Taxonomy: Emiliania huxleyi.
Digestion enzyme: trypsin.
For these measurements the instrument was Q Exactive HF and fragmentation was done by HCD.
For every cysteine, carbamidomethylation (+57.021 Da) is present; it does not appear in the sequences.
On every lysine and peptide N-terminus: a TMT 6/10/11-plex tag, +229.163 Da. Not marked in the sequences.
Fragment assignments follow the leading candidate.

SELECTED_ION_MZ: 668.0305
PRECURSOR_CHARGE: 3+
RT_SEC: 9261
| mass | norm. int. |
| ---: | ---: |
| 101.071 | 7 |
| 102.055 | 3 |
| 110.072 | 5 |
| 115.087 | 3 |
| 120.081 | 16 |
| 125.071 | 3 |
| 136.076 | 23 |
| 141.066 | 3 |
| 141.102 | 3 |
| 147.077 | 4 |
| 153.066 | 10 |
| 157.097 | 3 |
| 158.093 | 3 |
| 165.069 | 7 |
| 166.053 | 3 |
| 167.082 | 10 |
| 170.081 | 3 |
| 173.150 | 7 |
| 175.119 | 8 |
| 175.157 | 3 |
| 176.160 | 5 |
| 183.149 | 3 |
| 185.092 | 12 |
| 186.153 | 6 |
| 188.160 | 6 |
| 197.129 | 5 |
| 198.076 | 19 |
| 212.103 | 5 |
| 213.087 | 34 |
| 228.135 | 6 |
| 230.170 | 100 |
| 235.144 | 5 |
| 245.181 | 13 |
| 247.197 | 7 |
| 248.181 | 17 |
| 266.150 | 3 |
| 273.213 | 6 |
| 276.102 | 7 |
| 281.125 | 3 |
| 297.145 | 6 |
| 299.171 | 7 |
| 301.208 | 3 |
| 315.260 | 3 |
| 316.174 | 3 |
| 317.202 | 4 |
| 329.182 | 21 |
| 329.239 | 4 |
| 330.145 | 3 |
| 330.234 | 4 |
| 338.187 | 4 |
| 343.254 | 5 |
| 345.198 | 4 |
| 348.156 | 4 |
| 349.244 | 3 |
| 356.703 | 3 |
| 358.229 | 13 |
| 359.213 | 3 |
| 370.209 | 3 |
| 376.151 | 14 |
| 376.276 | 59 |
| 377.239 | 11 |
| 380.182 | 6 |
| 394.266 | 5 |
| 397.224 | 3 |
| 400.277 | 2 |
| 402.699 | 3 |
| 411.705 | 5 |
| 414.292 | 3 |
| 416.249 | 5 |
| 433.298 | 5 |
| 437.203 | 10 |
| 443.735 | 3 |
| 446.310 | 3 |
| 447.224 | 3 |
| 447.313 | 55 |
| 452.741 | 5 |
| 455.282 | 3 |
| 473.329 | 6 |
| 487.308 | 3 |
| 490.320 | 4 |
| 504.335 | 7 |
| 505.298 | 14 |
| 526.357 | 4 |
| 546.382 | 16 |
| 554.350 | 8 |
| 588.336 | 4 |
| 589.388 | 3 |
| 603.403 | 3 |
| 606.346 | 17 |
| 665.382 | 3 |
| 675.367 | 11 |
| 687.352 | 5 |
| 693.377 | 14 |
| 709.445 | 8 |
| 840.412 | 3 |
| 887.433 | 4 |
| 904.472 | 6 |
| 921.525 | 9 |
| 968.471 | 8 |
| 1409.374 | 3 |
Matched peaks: y1 at 376.276; y2 at 447.313; y3 at 546.382; y4 at 709.445; y6 at 921.525; b1 at 377.239; b2 at 505.298; b3 at 606.346; b4 at 693.377; b5 at 840.412; b6 at 968.471; b3-18 at 588.336; b4-18 at 675.367; b6-64 at 904.472; a1 at 349.244; a4 at 665.382; PDY internal at 376.151; immonium Q at 101.071; immonium F at 120.081; immonium Y at 136.076; intact tag at 230.170
Assignment: FQTSM[Oxidation]QLPDYVAK (confidence 99%)
Modified residues: oxidation on M5 | Intensity explained: 47% | Bonds covered: 11 of 12 | Measured neutral mass: 2001.070 Da | Stretches of unproven order: P8-D9